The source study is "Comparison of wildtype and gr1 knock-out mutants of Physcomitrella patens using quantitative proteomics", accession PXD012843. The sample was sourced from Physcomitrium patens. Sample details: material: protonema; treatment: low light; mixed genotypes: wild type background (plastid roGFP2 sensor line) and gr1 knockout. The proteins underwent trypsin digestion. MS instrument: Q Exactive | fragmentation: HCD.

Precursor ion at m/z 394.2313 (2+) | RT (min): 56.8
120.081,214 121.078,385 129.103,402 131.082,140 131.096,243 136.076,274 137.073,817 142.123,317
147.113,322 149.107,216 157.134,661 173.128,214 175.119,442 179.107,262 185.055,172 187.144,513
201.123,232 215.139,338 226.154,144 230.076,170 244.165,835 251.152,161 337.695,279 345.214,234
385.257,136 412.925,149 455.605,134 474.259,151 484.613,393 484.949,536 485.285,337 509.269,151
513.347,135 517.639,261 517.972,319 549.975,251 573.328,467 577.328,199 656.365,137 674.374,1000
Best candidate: ITVETPK
Est. probability: 99%
Mods: none
Elemental formula: C35H62N8O12
Matched intensity: 38%
Bonds covered: 6 of 6
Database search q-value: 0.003
Protein's organism: Physcomitrium patens
Residues whose order the peaks leave open: none
Interpreted peaks: 147.113 (y1+); 244.165 (y2+); 345.214 (y3+); 474.259 (y4+); 573.328 (y5+); 674.374 (y6+); 337.695 (y6++); 215.139 (b2+); 129.103 (y1-H2O+); 226.154 (y2-H2O+); 656.365 (y6-H2O+); 187.144 (a2+)